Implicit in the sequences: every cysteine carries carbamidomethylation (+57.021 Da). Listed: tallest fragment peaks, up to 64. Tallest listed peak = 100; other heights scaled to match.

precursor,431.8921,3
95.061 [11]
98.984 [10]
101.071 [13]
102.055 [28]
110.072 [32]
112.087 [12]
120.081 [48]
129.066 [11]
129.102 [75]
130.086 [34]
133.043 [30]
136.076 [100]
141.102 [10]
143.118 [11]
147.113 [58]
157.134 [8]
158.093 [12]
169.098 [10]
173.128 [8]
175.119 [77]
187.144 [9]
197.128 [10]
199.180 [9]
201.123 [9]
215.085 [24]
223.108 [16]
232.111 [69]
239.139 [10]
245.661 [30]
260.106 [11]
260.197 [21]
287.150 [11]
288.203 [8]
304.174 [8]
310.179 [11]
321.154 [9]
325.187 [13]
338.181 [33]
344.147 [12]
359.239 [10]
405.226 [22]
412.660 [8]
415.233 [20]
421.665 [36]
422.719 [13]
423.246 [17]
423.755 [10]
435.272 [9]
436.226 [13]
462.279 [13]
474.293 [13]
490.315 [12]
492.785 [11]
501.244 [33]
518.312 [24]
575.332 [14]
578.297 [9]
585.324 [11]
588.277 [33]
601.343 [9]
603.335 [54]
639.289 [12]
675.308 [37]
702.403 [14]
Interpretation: FRTITSSYYR (confidence 99%)
PTMs: none; Elemental formula: C59H88N16O17; Calculated mass: 1292.6513 Da; Mass error: +2.4 ppm; Intensity explained: 37%; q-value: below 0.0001; Precursor neutral mass: 1292.654 Da; Order not shown by the fragments: F1-R2
What each peak is: 175.119 (y1), 338.181 (y2), 501.244 (y3), 588.277 (y4), 675.308 (y5), 304.174 (b2), 405.226 (b3), 518.312 (b4), 310.179 (b5 2+), 158.093 (y1-NH3), 321.154 (y2-NH3), 436.226 (y7-H2O 2+), 287.150 (b2-NH3), 601.343 (b5-H2O), 490.315 (a4), 112.087 (immonium R-NH3), 120.081 (immonium F), 136.076 (immonium Y)

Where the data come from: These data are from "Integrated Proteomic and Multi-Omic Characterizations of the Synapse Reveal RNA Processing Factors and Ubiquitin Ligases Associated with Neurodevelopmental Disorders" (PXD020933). Organisms in this study: Homo sapiens and Mus musculus. Sample details: strain: hiPSC-derived induced neurons; material: induced neurons; time: 3 weeks; extract: postsynaptic density fraction. For digestion, trypsin was used. Mass spectrometer: Q Exactive. Fragmentation method: HCD.